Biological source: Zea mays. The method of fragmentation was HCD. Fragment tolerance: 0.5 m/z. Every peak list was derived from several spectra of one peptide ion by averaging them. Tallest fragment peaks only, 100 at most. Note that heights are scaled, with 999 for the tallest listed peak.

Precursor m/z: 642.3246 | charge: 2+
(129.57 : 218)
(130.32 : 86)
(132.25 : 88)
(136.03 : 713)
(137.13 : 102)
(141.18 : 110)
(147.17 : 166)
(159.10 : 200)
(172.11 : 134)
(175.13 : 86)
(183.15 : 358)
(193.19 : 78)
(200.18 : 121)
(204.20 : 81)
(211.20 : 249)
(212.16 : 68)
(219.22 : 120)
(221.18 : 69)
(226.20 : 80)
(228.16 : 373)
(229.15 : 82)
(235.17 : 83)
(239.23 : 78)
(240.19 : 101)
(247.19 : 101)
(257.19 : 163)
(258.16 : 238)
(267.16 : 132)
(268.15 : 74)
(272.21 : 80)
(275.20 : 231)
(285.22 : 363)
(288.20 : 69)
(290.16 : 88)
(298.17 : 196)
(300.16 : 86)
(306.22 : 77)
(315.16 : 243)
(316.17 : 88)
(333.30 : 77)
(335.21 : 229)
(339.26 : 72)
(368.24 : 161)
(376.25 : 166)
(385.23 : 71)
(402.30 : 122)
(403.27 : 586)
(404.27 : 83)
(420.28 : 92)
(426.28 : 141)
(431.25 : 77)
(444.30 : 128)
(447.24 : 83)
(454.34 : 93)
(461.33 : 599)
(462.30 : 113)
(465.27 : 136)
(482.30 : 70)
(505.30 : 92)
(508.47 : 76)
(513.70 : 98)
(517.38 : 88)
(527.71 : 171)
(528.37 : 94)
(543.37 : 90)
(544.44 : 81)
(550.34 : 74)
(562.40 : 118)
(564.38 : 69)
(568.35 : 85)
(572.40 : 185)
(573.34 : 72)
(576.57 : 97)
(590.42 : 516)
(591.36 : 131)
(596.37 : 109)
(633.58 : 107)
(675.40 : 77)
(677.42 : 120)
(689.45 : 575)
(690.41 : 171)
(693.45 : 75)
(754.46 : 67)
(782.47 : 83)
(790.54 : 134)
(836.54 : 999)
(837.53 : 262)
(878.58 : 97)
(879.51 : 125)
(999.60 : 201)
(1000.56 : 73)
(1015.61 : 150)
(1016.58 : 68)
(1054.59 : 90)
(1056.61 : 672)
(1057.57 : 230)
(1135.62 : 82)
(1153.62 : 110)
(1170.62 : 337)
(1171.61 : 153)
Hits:
  INGYFVEWQK | 99%
Monoisotopic mass: 1282.6346 Da
Share of listed intensity explained: 52%
Bonds covered: 9 of 9
Order taken from the database: none
Identified fragments: 147.17 y1 +K | 275.20 y2 +Q | 461.33 y3 +W | 590.42 y4 +E | 689.45 y5 +V | 836.54 y6 +F | 999.60 y7 +Y | 1056.61 y8 +G | 1170.62 y9 +N | 228.16 b2 +IN | 285.22 b3 +G | 444.30 y3-NH3 | 572.40 y4-H2O | 1153.62 y9-NH3 | 211.20 b2-NH3 | 267.16 b3-H2O | 431.25 b4-NH3 | 677.42 b6-NH3 | 200.18 a2 | 420.28 a4 | 257.19 a3 or y2-H2O | 633.58 precursor-H2O++ | 136.03 immonium Y | 159.10 immonium W | 462.30 y3 isotope | 591.36 y4 isotope | 690.41 y5 isotope | 837.53 y6 isotope | 1000.56 y7 isotope | 1057.57 y8 isotope | 1171.61 y9 isotope